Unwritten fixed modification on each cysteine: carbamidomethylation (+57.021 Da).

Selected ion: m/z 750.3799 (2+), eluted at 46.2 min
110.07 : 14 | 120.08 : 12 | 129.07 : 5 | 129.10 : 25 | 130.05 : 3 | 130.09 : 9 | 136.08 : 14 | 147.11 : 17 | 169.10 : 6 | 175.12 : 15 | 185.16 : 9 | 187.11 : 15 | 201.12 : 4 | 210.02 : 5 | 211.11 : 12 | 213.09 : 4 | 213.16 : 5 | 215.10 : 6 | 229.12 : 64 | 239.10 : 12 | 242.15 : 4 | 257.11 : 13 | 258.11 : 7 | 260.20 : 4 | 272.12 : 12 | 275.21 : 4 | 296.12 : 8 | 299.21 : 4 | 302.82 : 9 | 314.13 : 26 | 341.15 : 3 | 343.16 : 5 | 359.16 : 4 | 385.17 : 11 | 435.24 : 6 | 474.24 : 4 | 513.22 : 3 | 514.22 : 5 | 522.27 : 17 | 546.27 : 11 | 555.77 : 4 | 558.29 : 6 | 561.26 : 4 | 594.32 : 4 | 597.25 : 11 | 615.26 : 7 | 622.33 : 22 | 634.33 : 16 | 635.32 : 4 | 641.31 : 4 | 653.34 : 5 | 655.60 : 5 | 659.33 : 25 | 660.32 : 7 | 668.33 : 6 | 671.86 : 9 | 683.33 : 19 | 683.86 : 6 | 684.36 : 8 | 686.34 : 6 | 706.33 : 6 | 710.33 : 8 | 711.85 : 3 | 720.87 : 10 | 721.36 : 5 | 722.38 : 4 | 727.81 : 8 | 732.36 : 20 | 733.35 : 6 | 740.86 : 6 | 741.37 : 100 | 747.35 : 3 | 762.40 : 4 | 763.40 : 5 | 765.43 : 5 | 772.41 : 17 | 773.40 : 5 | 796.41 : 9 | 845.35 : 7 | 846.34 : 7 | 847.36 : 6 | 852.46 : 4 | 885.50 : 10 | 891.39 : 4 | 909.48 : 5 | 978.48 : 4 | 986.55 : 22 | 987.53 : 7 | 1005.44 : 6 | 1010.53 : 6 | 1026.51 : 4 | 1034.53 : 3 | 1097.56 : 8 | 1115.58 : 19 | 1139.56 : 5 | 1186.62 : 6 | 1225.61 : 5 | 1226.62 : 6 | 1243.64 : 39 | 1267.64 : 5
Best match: [Acetyl]-DVGAETLLHSCKK
How sure: 80%
Also possible: something unlisted (prob. 20%)
Observed mass: 1498.745 Da
Interpreted peaks:
y1: 147.11
y2: 275.21
y3: 435.24
y4: 522.27
y5: 659.33
y6: 772.41
y7: 885.50
y8: 986.55
y9: 1115.58
y9 2+: 558.29
y10: 1186.62
y11: 1243.64
y11 2+: 622.33
y12 2+: 671.86
b2: 257.11
b3: 314.13
b4: 385.17
b5: 514.22
b6: 615.26
b9: 978.48
y1-H2O: 129.10
y1-NH3: 130.09
y5-H2O: 641.31
y11-NH3: 1226.62
b2-H2O: 239.10
b3-H2O: 296.12
b6-H2O: 597.25
b7-H2O: 710.33
b12-H2O 2+: 668.33
a1: 130.05
a2: 229.12
precursor-H2O 2+: 741.37
GA internal: 129.07
GAE internal: 258.11
GAET internal: 359.16
HSCK internal: 513.22
imm. H: 110.07

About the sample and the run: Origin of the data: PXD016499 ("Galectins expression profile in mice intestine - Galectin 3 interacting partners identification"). The biological material was derived from Mus musculus. The sample: strain: C57BL/6; material: jejunum enterocytes. Enzyme: trypsin. Fragmentation = HCD.